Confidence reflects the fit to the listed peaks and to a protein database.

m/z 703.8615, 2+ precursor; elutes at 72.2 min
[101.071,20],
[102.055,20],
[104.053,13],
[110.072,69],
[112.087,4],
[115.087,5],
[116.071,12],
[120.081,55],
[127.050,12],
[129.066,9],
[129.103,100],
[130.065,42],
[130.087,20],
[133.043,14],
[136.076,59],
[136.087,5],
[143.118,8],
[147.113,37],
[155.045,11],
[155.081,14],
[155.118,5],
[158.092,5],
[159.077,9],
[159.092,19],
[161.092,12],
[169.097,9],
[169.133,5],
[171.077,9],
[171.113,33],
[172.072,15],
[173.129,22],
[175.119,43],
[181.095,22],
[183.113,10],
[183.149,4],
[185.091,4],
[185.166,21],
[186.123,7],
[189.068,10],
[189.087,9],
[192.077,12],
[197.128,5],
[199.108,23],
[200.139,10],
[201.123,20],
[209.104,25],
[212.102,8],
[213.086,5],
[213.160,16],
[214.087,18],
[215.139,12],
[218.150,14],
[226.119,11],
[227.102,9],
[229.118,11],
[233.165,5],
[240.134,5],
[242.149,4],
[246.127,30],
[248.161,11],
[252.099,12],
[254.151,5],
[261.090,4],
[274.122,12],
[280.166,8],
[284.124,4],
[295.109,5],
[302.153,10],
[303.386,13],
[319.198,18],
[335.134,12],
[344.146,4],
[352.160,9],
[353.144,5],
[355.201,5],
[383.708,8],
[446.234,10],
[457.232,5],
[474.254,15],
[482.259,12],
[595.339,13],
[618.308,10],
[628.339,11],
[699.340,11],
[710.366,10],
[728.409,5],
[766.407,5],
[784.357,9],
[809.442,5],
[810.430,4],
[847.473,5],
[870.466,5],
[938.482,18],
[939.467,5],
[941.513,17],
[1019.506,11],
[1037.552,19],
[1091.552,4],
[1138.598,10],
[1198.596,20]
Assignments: 102.055: imm E; 129.103: y1-H2O; 130.087: y1-NH3; 136.076: imm Y; 147.113: y1; 155.045: b2-NH3; 172.072: b2; 200.139: y2-H2O; 201.123: y2-NH3; 218.150: y2; 252.099: b3-NH3; 319.198: y3; 344.146: int(EVD); 352.160: b4-H2O; 353.144: b4-NH3; 457.232: int(EVDL); 482.259: y4; 595.339: y5; 710.366: y6; 809.442: y7; 938.482: y8; 1037.552: y9; 1138.598: y10
Rank 1: GNPTVEVDLYTAK, secure, 99%
Modifications: none
Chemical formula: C62H99N15O22
Calculated monoisotopic mass: 1405.7089 Da
Error: -0.3 ppm
Share of listed intensity explained: 31%
Cleavages seen: 11 of 12
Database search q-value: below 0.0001
Observed mass: 1405.708 Da

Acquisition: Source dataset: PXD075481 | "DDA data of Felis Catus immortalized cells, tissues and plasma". The biological source of the sample is Felis catus. Sample details: material: brain tissue; health: healthy. Digest: trypsin. The mass spectrometer used was Q Exactive HF, with HCD as the fragmentation method.